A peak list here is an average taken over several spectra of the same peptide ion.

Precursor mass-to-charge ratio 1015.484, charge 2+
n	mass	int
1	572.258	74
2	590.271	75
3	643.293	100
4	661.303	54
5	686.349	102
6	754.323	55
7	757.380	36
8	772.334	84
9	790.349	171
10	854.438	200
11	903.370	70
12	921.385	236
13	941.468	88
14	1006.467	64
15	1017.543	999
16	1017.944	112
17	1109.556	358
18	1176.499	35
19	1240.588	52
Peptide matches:
* ASASTATAEMPASPAPAQAGSR 0.90
PTMs: none
Monoisotopic mass: 2028.9535 Da
Intensity explained: 61%
Backbone bonds with an ion: 8 of 21
Residues the ladder does not order: A1-T7, P11-A12, P16-R22
Fragment matches:
- 686.349: y7
- 757.380: y8
- 854.438: y9
- 941.468: y10
- 1109.556: y12
- 1240.588: y13
- 590.271: b7
- 661.303: b8
- 790.349: b9
- 921.385: b10
- 1176.499: b13
- 572.258: b7-H2O
- 643.293: b8-H2O
- 772.334: b9-H2O
- 903.370: b10-H2O
- 1006.467: p-H2O(2+)

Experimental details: Species: Zea mays. Method used for fragmentation: CID.